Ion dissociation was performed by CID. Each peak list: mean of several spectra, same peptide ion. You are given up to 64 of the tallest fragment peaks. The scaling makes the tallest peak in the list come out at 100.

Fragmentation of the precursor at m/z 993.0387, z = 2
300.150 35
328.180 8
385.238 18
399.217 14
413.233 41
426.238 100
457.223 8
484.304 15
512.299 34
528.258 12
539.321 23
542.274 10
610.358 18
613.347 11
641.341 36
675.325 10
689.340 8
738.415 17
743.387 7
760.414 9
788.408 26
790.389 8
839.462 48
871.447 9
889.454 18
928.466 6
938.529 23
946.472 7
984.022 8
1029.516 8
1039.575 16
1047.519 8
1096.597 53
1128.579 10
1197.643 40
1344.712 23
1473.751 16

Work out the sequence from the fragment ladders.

Given a precursor m/z of 993.0387 and a charge of 2+, the neutral mass equals 1984.063 Da.

For the y series, read from the C-terminus and start from water plus a proton (19.018):
y 426.238: +407.220 = a stretch that the mass alone does not identify
y 539.321: +113.083 = L/I
y 610.358: +71.037 = A
y 738.415: +128.057 = Q
y 839.462: +101.047 = T
y 938.529: +99.067 = V
y 1039.575: +101.046 = T
y 1096.597: +57.022 = G
y 1197.643: +101.046 = T
y 1344.712: +147.069 = F
y 1473.751: +129.039 = E
Step from the final y ion to the whole peptide (MH+): 511.32 = a stretch that the mass alone does not identify

b series read N-terminus first; origin at a proton (1.007):
b 300.150: +299.143 = a stretch that the mass alone does not identify
b 413.233: +113.083 = L/I
b 512.299: +99.066 = V
b 641.341: +129.042 = E
b 788.408: +147.067 = F
b 889.454: +101.046 = T
b 946.472: +57.018 = G
b 1047.519: +101.047 = T

From these steps alone: (299.143 Da)LVEFTGTVTQAL(407.220 Da). L is written for L/I.

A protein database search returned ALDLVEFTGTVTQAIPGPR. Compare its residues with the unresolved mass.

299.143: ALD, 299.148 by calculation
407.220: PGPR, 407.228 by calculation
The peptide's calculated mass is 1984.063 Da.

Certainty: confident, 99%
Labelled peaks: 426.238 y4, 539.321 y5, 610.358 y6, 738.415 y7, 839.462 y8, 938.529 y9, 1039.575 y10, 1096.597 y11, 1197.643 y12, 1344.712 y13, 1473.751 y14, 300.150 b3, 413.233 b4, 512.299 b5, 641.341 b6, 788.408 b7, 889.454 b8, 946.472 b9, 1047.519 b10, 871.447 b8-H2O, 928.466 b9-H2O, 1029.516 b10-H2O, 1128.579 b11-H2O, 385.238 a4, 484.304 a5, 613.347 a6, 760.414 a7, 984.022 prec-H2O²⁺, 328.180 int DLV, 457.223 int DLVE